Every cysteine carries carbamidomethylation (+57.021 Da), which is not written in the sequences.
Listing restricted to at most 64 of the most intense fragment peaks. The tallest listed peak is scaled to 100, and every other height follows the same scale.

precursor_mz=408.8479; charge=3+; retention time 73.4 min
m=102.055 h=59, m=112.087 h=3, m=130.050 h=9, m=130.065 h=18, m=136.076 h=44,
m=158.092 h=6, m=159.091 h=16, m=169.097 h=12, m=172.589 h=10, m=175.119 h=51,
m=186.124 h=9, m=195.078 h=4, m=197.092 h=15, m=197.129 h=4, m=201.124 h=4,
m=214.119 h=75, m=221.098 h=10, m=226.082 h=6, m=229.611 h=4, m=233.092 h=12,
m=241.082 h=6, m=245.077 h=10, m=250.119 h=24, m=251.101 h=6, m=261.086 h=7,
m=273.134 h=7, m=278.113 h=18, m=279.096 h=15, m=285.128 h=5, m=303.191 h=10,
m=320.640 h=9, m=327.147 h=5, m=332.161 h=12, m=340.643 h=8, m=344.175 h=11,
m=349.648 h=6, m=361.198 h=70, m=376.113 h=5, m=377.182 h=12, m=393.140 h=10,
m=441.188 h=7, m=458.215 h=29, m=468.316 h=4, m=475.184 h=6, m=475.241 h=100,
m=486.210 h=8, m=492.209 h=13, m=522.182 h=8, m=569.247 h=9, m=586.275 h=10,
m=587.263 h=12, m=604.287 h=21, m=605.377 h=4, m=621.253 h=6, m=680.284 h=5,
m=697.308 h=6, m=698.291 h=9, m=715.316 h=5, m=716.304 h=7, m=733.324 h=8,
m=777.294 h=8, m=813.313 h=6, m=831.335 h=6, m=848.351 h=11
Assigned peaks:
175.119	y1
361.198	y2
475.241	y3
604.287	y4
733.324	y5
848.351	y6
214.119	b2
377.182	b3
492.209	b4
621.253	b5
158.092	y1-NH3
344.175	y2-NH3
172.589	y2-NH3²⁺
458.215	y3-NH3
229.611	y3-NH3²⁺
586.275	y4-H2O
587.263	y4-NH3
715.316	y5-H2O
716.304	y5-NH3
831.335	y6-NH3
197.092	b2-NH3
475.184	b4-NH3
186.124	a2
245.077	int(DE)
250.119	int(NY-CO)
251.101	int(YD-CO)
278.113	int(NY)
279.096	int(YD)
393.140	int(NYD)
522.182	int(NYDE)
102.055	Imm-E
112.087	Imm-R-NH3
136.076	Imm-Y
159.091	Imm-W
Plausible peptides:
1. VNYDEENWR [almost certain, 99%]
Error: +0.9 ppm | Bond coverage: 7 of 8 | Taxon: Homo sapiens | Neutral mass: 1223.522 Da | Residues the ladder does not order: V1-N2

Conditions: The sample was taken from Homo sapiens. The sample: material: prostate tissue, FFPE radical prostatectomy; extract: whole cell protein extract, FASP digest; method: super-SILAC spike-in, SAX fractionation, Q Exactive. Digestion protease: trypsin. The experiment used HCD for fragmentation.